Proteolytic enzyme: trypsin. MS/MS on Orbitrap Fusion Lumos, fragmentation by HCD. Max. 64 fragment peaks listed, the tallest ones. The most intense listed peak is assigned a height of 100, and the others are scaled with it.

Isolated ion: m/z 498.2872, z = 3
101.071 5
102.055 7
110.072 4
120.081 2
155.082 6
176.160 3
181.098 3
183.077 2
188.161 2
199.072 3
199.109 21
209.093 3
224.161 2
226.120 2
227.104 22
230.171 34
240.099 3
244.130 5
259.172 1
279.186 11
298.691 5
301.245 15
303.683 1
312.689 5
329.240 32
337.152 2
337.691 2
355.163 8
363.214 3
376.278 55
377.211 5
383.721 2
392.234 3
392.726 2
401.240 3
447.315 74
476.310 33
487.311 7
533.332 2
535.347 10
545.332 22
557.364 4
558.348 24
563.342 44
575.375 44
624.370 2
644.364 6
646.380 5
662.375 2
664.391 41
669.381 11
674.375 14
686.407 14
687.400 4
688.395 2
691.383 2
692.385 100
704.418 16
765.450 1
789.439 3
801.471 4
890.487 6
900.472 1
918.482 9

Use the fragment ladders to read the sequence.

The precursor has m/z 498.2872 and charge 3+, which gives a neutral mass of 1491.840 Da.

y ions read from the C-terminal end; the starting point is water plus a proton (19.018):
y1 376.278: +357.260 = K(+229.16)
y2 447.315: +71.037 = A
y3 575.375: +128.060 = Q
y4 704.418: +129.043 = E
y5 801.471: +97.053 = P
From the final y ion to the full peptide (MH+): 691.38 = residues not identified by this step

With a proton (1.007) as the starting point, the b ladder from the N-terminus reads:
b1 329.240: +328.233 = V with the terminal +229.16
b2 476.310: +147.070 = F
b3 563.342: +87.032 = S
b4 692.385: +129.043 = E
b5 789.439: +97.054 = P
b6 918.482: +129.043 = E
Last b ion to whole peptide (MH+, less water): 556.35 = residues not identified by this step

Matched peptide: [TMT6plex]-VFSEPEQAK[TMT6plex]. Calculated mass: 1491.834 Da.

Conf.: very strong
What each peak is: 101.071 immonium Q; 102.055 immonium E; 120.081 immonium F; 199.109 internal EP-CO; 209.093 internal EP-H2O; 224.161 y2++; 227.104 internal EP; 230.171 whole tag; 301.245 a1; 329.240 b1; 337.152 internal PEQ-H2O; 355.163 internal PEQ; 376.278 y1; 392.234 y5-H2O++; 392.726 y5-NH3++; 401.240 y5++; 447.315 y2; 476.310 b2; 535.347 a3; 545.332 b3-H2O; 557.364 y3-H2O; 558.348 y3-NH3; 563.342 b3; 575.375 y3; 664.391 a4; 674.375 b4-H2O; 686.407 y4-H2O; 692.385 b4; 704.418 y4; 789.439 b5; 801.471 y5; 890.487 a6; 900.472 b6-H2O; 918.482 b6